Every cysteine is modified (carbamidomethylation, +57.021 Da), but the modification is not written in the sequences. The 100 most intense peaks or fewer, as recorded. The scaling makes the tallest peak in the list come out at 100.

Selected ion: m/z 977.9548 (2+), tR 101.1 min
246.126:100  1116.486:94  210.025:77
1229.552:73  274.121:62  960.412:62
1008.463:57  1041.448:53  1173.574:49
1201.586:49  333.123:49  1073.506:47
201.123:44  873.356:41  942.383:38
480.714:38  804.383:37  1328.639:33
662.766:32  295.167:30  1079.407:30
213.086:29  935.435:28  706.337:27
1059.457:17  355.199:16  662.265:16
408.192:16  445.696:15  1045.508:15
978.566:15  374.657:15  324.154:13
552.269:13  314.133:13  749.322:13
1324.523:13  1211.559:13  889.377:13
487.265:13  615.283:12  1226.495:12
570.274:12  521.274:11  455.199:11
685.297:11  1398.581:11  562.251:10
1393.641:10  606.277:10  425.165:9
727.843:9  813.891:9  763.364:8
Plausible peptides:
1. VTMEHSGMSVGLVTACLY 99%
Monoisotopic mass: 1953.8998 Da | Error: -2.5 ppm | Share of listed intensity explained: 36% | Species: Salmo salar | Precursor neutral mass: 1953.895 Da | Termini: one end was not made by the enzyme
Fragment matches: 1116.486 b11, 1229.552 b12, 1041.448 b10-18, 333.123 int(TAC), 201.123 b2, 873.356 b8, 942.383 b9-18, 1328.639 b13, 295.167 y2, 706.337 b14-18^2, 1059.457 b10, 1211.559 b12-18, 615.283 b12^2, 455.199 y3, 685.297 b6, 606.277 b12-18^2

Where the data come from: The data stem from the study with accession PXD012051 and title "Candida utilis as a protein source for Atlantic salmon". Species sampled: Salmo salar. Atlantic salmon were fed a fishmeal control diet or diets with soybean meal and/or Candida utilis yeast to study distal intestine responses and plasma proteome changes. Plasma from four fish per diet (fishmeal, soybean meal, soybean meal plus 200 g/kg C. utilis, fishmeal plus 200 g/kg C. utilis) was sampled after 30 days of feeding and analysed by label-free proteomics. Recorded for this sample: material: blood plasma. Protease for the digest: trypsin. Instrument: Q Exactive.